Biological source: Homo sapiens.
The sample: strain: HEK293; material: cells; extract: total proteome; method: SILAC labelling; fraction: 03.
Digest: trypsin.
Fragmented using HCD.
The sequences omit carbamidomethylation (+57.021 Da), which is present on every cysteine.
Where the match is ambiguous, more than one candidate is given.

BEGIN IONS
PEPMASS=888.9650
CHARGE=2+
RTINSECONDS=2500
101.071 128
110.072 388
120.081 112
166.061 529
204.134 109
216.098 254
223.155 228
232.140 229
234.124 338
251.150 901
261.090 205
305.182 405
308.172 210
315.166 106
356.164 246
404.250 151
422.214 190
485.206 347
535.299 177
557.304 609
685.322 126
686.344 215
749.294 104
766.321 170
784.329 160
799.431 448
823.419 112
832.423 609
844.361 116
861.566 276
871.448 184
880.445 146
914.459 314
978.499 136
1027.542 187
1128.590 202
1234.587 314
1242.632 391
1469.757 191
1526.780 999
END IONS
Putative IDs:
  IHGGGINTLDIEPVEGR, near certain, 99%
Chemical formula: C76H125N23O26; Calculated mass: 1775.9166 Da; Precursor mass error: -0.7 ppm; Intensity explained: 63%; Backbone bonds with an ion: 12 of 16; Protein match: DNA excision repair protein ERCC-8 (ERCC8, Q13216); Observed mass: 1775.915 Da
Peak annotations:
- imm H, 110.072
- internal NT, 216.098
- a2, 223.155
- y2, 232.140
- b2, 251.150
- b3, 308.172
- b5, 422.214
- b6, 535.299
- y5, 557.304
- y6, 686.344
- y7, 799.431
- y16-H2O^2+, 823.419
- y16^2+, 832.423
- precursor-NH3^2+, 880.445
- y8, 914.459
- b10, 978.499
- y9, 1027.542
- y10, 1128.590
- y11, 1242.632
- y14, 1469.757
- y15, 1526.780